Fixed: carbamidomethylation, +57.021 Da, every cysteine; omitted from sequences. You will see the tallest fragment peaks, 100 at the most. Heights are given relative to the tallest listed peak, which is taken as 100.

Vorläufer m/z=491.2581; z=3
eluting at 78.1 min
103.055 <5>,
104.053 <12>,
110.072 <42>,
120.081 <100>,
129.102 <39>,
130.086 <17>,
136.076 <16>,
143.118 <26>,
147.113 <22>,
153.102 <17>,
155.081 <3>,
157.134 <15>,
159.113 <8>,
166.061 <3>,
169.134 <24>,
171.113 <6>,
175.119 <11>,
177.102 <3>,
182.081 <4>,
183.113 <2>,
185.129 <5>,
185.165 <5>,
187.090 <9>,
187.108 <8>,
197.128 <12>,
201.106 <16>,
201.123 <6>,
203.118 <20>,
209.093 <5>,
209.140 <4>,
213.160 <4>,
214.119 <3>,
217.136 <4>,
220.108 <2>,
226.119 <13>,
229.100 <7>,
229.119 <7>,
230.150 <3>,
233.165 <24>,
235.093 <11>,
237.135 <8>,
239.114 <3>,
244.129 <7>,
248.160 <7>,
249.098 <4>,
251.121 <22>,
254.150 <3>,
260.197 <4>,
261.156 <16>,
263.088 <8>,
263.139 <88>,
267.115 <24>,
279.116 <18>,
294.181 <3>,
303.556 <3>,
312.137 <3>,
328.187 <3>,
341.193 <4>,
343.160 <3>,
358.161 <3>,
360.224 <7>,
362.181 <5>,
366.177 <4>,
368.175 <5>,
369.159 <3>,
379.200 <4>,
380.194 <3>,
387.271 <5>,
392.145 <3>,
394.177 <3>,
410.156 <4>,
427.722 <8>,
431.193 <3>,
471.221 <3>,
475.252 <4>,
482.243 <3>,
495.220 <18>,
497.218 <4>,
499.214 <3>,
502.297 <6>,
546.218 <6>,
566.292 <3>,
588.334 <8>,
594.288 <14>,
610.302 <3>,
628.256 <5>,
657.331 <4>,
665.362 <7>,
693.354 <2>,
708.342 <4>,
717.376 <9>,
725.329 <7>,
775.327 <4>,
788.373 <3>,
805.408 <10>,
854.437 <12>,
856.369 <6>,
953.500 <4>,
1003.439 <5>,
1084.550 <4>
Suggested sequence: GLSVIDVMTSGAHGK, 90%
Modified residues: none
Error: +1.6 ppm
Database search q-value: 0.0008
Neutral mass: 1470.752 Da
Order not fixed by the main ion series: G1-L2, S3-V7, T9-A12, H13-G14
Fragment ions: Imm-M at 104.053, Imm-H at 110.072, y1-H2O at 129.102, y1-NH3 at 130.086, a2 at 143.118, y1 at 147.113, b2-H2O at 153.102, b2 at 171.113, y2-NH3 at 187.108, a3 at 230.150, y3 at 341.193, y7 at 657.331, y8 at 788.373

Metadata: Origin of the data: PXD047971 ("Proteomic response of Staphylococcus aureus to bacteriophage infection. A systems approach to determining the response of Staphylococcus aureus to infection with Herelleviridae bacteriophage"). Derived from Staphylococcus aureus. Recorded for this sample: strain: SA191REV (sequence type 239); material: cells; medium: LB. Protein cleavage by trypsin. Instrument | Q Exactive HF.